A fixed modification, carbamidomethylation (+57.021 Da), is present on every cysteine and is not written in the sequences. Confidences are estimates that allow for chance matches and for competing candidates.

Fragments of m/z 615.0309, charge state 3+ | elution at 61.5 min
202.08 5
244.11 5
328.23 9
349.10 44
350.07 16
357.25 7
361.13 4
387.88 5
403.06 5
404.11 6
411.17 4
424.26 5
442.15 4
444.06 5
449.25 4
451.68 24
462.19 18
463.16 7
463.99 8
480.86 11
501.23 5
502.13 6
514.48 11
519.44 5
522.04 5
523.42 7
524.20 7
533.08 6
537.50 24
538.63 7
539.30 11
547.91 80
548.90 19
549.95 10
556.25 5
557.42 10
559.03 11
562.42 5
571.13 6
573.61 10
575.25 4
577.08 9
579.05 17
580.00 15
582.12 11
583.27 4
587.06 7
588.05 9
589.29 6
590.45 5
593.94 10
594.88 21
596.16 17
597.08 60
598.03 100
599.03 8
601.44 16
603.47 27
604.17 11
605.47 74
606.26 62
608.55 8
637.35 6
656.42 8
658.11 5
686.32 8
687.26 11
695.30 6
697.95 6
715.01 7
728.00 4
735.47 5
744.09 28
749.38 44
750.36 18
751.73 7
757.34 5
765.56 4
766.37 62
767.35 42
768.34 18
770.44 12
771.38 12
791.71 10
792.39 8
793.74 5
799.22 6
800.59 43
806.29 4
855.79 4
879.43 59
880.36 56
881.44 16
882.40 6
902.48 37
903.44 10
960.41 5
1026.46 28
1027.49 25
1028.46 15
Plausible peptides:
- TIAHGGVIPNINSVLLPK: 0.50
- TIAHGGVLPNINSVLLPK: 0.50
Observed mass: 1842.071 Da
What each peak is for the first candidate: {"y2": 244.11, "y3": 357.25, "b5-H2O": 462.19, "b5-H2O+i": 463.16, "b10^2": 480.86, "b11^2": 537.50, "y10^2": 547.91, "y6": 656.42, "b14^2": 687.26, "b15^2": 744.09, "b8": 749.38, "b8+i": 750.36, "y7": 770.44, "b16-H2O^2": 791.71, "b16^2": 800.59, "b10": 960.41}

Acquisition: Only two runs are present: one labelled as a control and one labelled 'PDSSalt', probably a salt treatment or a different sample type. The sample was digested using trypsin. How were the ions fragmented? By CID. Fragments were measured at unit resolution, so match them within 0.5 m/z.